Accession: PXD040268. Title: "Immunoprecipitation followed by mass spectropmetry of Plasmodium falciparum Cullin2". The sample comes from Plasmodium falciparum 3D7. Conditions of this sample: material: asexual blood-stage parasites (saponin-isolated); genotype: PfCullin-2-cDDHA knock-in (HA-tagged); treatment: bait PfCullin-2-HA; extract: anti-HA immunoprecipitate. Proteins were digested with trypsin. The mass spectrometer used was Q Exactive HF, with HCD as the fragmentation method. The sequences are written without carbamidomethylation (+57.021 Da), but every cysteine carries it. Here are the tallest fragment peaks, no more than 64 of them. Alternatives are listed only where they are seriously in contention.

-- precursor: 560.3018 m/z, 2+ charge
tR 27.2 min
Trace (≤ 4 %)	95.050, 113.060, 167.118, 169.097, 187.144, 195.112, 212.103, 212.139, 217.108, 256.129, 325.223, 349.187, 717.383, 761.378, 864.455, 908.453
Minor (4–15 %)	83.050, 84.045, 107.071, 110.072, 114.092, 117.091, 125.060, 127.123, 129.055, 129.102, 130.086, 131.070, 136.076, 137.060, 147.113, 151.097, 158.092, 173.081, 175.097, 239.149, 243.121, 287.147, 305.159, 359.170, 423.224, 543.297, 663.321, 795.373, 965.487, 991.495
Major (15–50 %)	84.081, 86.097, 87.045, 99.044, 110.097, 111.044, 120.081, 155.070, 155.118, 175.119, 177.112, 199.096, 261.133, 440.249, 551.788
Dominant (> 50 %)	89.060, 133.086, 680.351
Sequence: (+26.02)-KGLDPNFFR
Confidence: 85%
Mods: an acetaldehyde adduct on the N-terminus
Calculated monoisotopic mass: 1118.5873 Da
Cleavages seen: 5 of 8
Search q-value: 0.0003
Protein: 60S ribosomal protein L29 (PF3D7_1460300, C6S3J6)
Position in protein: 33-41
Measured neutral mass: 1118.589 Da
Stretches of unproven order: P5-F8
Annotation:
y1 +R 175.119
y5 680.351
y6 +D 795.373
y7 +L 908.453
y8 +G 965.487
b1 +(+26.02)-K 155.118
b2 +G 212.139
b3 +L 325.223
b4 +D 440.249
y1-NH3 158.092
y2-NH3 305.159
y5-NH3 663.321
b2-NH3 195.112
b4-NH3 423.224
a1 127.123
parent-NH3^2 551.788
internal PNF 359.170
immonium K-NH3 84.081
immonium L/I 86.097
immonium F 120.081